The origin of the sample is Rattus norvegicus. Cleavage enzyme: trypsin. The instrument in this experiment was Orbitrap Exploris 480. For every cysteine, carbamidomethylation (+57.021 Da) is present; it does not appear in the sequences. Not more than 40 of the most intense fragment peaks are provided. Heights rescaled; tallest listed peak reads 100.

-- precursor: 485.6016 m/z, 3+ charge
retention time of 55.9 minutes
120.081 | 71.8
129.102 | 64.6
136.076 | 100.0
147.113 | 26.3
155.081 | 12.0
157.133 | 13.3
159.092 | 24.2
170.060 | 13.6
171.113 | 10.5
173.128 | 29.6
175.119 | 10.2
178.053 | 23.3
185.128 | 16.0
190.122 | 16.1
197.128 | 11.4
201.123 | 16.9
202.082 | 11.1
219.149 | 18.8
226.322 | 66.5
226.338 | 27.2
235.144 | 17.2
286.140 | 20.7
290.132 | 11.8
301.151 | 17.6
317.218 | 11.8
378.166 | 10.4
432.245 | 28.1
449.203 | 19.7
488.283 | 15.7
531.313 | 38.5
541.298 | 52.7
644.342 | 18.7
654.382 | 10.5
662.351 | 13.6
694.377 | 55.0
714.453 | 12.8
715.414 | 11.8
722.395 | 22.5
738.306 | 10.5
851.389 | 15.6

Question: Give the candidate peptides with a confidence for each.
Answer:
1. VKDFATVYVDAVK: 99%

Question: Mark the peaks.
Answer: 120.081 is imm. F; 129.102 is y1-H2O+; 136.076 is imm. Y; 147.113 is y1+; 286.140 is internal VDA; 317.218 is y3+; 378.166 is internal YVD; 432.245 is y4+; 449.203 is internal YVDA; 531.313 is y5+; 644.342 is b6-H2O+; 662.351 is b6+; 694.377 is y6+

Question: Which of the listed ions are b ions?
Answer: b6.

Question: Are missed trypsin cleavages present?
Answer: The sequence shows 1: after K2.

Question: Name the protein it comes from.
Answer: Apolipoprotein A-I (Apoa1, P04639), residues 34 to 46.

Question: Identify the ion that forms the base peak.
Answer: The peak at m/z 136.076 comes from imm. Y, that is, the immonium ion of tyrosine.